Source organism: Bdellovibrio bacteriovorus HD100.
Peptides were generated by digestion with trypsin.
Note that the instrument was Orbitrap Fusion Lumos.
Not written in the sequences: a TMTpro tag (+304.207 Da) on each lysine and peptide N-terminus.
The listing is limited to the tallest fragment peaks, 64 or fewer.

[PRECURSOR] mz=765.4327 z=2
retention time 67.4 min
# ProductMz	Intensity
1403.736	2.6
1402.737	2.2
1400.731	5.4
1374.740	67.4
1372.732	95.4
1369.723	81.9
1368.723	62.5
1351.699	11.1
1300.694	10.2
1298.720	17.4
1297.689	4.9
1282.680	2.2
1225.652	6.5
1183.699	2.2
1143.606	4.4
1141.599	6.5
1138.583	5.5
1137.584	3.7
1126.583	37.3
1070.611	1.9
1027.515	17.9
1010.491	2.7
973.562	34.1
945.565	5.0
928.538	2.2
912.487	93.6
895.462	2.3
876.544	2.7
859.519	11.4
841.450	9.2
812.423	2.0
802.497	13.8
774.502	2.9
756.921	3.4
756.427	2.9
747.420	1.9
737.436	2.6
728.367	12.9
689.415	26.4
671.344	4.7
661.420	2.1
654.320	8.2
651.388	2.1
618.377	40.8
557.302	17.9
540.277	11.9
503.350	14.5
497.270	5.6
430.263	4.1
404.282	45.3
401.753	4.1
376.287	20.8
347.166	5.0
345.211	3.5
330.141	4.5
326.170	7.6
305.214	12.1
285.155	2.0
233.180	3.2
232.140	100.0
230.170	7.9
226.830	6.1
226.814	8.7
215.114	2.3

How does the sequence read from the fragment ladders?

The 2+ precursor ion, m/z 765.4327, has neutral mass 1528.851 Da.

In the y series, reading runs from the C-terminus and begins at water plus a proton (19.018):
y2 232.140: +213.122 = a gap consistent with G + R, or N + V
y3 347.166: +115.026 = D
y5 557.302: +210.136 = a gap consistent with L/I + P
y6 671.344: +114.042 = N
y7 728.367: +57.023 = G
y8 841.450: +113.083 = L/I
y9 912.487: +71.037 = A
y10 1027.515: +115.028 = D
y11 1126.583: +99.068 = V
Beyond the last y ion, up to the whole peptide (MH+): 403.28 = V with the terminal +304.21

From a start of one proton (1.007), the b ions read from the N-terminal end:
b1 404.282: +403.275 = V with the terminal +304.21
b2 503.350: +99.068 = V
b3 618.377: +115.027 = D
b4 689.415: +71.038 = A
b5 802.497: +113.082 = L/I
b6 859.519: +57.022 = G
b7 973.562: +114.043 = N
b8 1070.611: +97.049 = P
b9 1183.699: +113.088 = L/I
b10 1298.720: +115.021 = D
Mass difference, last b ion to MH+ minus H2O: 213.13 = a gap consistent with G + R, or N + V

Together the steps give VVDALGNPLD[213.122 Da], with each open stretch written as its mass. L is written for L/I.

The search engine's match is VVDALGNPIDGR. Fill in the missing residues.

GR weighs 213.123, for the gap of 213.122.
The whole peptide comes to 1528.853 Da, against 1528.851 measured.

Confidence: high
Labelled peaks: 232.14 (y2), 912.49 (y9), 404.28 (b1), 618.38 (b3), 1126.58 (y11), 973.56 (b7), 689.42 (b4), 376.29 (a1), 1027.52 (y10), 557.30 (y5), 1298.72 (b10), 503.35 (b2), 802.50 (b5), 728.37 (y7), 305.21 (cleaved tag), 540.28 (y5-NH3), 859.52 (b6), 841.45 (y8), 654.32 (y6-NH3), 326.17 (internal-PID), 347.17 (y3), 945.57 (a7), 671.34 (y6), 330.14 (y3-NH3), 756.92 (parent-NH3++), 774.50 (a5), 756.43 (parent-H2O++), 1010.49 (y10-NH3), 215.11 (y2-NH3), 895.46 (y9-NH3), 1183.70 (b9), 661.42 (a4), 285.16 (internal-LGN), 1070.61 (b8)